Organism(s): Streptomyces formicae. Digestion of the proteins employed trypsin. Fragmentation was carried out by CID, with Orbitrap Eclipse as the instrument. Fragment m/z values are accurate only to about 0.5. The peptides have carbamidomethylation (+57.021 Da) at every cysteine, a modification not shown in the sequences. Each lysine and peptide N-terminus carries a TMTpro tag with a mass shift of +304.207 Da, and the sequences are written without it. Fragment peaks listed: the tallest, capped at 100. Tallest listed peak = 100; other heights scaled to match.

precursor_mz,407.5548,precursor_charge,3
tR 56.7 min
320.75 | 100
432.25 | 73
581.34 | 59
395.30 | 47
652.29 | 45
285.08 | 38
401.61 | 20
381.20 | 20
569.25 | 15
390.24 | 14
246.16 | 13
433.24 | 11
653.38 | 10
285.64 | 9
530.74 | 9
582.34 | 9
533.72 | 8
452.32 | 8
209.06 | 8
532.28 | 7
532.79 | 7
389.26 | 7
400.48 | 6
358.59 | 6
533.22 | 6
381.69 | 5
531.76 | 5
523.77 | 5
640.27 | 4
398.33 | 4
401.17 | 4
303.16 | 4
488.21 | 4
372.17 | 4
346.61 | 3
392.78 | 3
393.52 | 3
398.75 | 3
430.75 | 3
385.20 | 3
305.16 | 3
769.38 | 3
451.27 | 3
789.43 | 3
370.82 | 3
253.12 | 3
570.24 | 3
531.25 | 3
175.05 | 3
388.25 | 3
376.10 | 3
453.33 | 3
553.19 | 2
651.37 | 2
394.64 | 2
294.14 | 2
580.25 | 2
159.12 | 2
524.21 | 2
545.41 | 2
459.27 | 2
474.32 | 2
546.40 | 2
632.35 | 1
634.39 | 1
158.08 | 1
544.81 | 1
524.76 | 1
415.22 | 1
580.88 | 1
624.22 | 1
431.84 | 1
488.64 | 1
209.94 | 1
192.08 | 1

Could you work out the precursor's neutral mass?
1219.643 Da. Working: subtract the proton mass 1.00728 from the m/z, then multiply by 3.

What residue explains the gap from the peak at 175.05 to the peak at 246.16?
A difference of 71.11 is observed; it matches alanine (A), residue mass 71.04.

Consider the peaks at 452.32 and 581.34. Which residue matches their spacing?
A difference of 129.02 is observed; it matches glutamate (E), residue mass 129.04.

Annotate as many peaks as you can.
175.05: y1 | 246.16: y2 | 432.25: y3 | 569.25: y4 | 285.08: y4^2+ | 640.27: y5 | 320.75: y5^2+ | 769.38: y6 | 385.20: y6^2+ | 452.32: b1 | 581.34: b2 | 652.29: b3 | 789.43: b4 | 395.30: b4^2+ | 523.77: b6^2+ | 401.61: prec-H2O^3+ | 159.12: imm. W | 433.24: y3 iso1 | 453.33: b1 iso1 | 570.24: y4 iso1 | 582.34: b2 iso1 | 653.38: b3 iso1

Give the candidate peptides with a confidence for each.
FEAHWAR
Assignment confidence: 0.99

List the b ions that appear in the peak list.
b1, b2, b3, b4 and b6.